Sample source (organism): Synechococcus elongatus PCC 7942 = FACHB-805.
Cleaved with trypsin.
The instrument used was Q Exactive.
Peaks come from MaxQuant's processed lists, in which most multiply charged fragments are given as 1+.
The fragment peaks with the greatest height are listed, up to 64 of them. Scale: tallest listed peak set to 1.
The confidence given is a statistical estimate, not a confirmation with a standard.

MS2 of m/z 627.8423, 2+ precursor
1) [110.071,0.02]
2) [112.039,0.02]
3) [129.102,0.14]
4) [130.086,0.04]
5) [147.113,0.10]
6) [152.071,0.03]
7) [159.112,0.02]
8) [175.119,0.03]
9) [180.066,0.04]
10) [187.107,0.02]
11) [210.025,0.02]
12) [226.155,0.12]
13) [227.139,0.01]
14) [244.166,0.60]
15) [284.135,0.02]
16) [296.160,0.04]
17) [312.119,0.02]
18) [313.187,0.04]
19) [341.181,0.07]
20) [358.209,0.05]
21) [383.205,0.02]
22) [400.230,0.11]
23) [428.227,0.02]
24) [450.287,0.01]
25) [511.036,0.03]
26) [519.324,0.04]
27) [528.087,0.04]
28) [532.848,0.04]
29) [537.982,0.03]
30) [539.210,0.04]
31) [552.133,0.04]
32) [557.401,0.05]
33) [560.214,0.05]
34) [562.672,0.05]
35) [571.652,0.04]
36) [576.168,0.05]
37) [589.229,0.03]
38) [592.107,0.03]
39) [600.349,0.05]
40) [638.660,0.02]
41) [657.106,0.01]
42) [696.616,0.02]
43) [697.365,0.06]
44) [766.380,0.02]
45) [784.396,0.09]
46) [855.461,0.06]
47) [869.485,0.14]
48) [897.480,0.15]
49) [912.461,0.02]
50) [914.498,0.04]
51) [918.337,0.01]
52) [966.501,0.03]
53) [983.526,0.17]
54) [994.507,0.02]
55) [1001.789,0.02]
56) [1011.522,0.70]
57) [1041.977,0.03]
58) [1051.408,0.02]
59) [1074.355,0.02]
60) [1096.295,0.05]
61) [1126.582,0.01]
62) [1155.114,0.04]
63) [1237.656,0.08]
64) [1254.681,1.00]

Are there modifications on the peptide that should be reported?
None.

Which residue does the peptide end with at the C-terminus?
K, that is, lysine.

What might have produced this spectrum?
VSGRPAESLNPK
Confidence: 0.99

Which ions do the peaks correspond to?
129.102,y1-H2O
130.086,y1-NH3
147.113,y1
159.112,a2
187.107,b2
226.155,y2-H2O
227.139,y2-NH3
244.166,y2
341.181,y3-NH3
358.209,y3
383.205,b4-NH3
400.230,b4
697.365,b7
766.380,b8-H2O
784.396,b8
855.461,y8
869.485,a9
897.480,b9
983.526,a10
1011.522,b10
1254.681,prec

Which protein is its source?
Aspartate--tRNA(Asp/Asn) ligase (aspS, Q31NM6), residues 76 to 87 (shared; other genes: 1).

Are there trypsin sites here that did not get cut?
None.

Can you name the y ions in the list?
y1, y2, y3 and y8.